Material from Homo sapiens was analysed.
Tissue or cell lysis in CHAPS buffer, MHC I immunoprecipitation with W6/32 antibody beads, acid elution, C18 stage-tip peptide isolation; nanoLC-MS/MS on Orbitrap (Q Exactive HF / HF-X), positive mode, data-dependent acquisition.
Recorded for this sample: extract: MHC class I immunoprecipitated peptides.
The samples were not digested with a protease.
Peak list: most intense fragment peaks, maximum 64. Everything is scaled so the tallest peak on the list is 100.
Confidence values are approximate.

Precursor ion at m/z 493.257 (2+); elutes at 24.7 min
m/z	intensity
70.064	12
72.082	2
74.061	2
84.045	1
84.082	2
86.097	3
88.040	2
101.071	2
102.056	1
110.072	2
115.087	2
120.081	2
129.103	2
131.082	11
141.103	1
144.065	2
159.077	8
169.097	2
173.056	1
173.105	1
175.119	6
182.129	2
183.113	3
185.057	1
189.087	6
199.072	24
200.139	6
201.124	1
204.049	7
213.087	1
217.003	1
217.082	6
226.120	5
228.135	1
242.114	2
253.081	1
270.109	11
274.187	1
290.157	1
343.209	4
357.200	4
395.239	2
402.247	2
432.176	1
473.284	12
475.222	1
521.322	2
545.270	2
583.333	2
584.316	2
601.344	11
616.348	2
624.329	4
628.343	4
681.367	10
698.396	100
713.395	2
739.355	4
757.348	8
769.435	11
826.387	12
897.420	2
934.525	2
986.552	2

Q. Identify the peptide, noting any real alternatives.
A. DTAPQAQVR
Confidence in the match: 0.99

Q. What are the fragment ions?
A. 70.064 [imm. P] | 72.082 [imm. V] | 74.061 [imm. T] | 84.045 [imm. Q-NH3] | 88.040 [a1] | 101.071 [imm. Q] | 141.103 [internal AP-CO] | 169.097 [internal AP] | 175.119 [y1] | 189.087 [a2] | 199.072 [b2-H2O] | 200.139 [internal QV-CO] | 217.082 [b2] | 226.120 [internal PQ] | 228.135 [internal QV] | 270.109 [b3-H2O] | 274.187 [y2] | 402.247 [y3] | 473.284 [y4] | 584.316 [y5-NH3] | 601.344 [y5] | 681.367 [y6-NH3] | 698.396 [y6] | 769.435 [y7]